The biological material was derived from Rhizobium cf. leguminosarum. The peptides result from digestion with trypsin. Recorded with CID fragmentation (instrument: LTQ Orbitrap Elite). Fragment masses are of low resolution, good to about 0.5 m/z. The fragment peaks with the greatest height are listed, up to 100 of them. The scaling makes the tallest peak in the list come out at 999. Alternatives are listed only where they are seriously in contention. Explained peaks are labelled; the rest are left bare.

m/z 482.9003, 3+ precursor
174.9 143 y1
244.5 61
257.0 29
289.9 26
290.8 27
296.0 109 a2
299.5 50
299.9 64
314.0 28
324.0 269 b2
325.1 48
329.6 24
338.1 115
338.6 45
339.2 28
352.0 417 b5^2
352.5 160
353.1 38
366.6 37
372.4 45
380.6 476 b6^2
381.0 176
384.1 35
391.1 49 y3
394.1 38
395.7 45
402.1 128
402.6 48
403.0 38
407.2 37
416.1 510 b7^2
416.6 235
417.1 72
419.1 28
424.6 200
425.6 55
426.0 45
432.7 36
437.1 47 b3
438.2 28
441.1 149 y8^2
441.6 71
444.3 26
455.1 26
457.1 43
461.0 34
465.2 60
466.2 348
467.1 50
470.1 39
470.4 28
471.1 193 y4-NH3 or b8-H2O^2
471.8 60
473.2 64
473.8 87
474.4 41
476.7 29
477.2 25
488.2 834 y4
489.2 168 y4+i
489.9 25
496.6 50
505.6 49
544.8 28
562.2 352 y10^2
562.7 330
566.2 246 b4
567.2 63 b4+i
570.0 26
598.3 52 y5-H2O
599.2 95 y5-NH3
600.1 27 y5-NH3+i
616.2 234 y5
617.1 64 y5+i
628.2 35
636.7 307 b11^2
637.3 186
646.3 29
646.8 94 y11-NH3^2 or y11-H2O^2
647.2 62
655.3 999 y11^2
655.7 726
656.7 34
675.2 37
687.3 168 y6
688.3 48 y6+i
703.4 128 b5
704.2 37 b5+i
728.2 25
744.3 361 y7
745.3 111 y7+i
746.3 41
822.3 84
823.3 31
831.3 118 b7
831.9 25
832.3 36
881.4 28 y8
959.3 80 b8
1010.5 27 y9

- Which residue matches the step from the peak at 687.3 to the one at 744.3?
  Difference 57.0, in line with glycine (G) (residue mass 57.0).

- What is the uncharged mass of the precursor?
  Neutral mass: 1445.679 Da; formula: (m/z − 1.00728) × 3.

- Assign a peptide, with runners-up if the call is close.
  #1 HWIEHGAQPTDR [0.99]

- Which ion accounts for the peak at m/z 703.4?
  The ion b5 accounts for m/z 703.4: the first 5 residues (HWIEH), charge 1+.

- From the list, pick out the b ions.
  b2, b3, b4, b5, b6, b7, b8 and b11.

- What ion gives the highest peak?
  Ion y11^2 is the peak at m/z 655.3: the last 11 residues (WIEHGAQPTDR), charge 2+.

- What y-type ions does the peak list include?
  y1, y3, y4, y5, y6, y7, y8, y9, y10 and y11.